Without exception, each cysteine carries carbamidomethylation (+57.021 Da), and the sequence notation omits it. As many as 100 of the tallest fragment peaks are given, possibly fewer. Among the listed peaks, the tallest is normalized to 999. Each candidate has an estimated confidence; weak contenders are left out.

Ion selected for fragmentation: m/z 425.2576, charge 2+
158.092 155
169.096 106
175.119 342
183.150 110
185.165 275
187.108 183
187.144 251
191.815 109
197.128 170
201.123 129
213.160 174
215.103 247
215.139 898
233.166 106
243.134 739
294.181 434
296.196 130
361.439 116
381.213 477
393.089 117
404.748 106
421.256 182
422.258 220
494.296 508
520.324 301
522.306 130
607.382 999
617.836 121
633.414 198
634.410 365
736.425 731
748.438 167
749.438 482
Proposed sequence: LEILSFK
Certainty: secure, 99%
Mods: none
Calculated monoisotopic mass: 848.5008 Da
Error: -0.1 ppm
Protein match: SPOR domain-containing protein (aq_1689, O67596)
Location: 401-407
Taxon: Aquifex aeolicus
Stretches of unproven order: F6-K7
Peak annotations: 201.123 = internal-LS | 215.139 = a2+ | 243.134 = b2+ | 294.181 = y2+ | 381.213 = y3+ | 494.296 = y4+ | 607.382 = y5+ | 736.425 = y6+

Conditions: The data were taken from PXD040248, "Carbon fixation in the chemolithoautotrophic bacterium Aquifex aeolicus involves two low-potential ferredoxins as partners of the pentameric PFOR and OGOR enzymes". Biological source: Aquifex aeolicus. The sample: strain: VF5; material: cells; medium: SME mineral medium with thiosulfate under H2/CO2; time: late exponential phase; extract: total protein extract (5% SDS), S-Trap digestion. Digestion was done with trypsin. Fragment spectra were generated by HCD and measured on Q Exactive.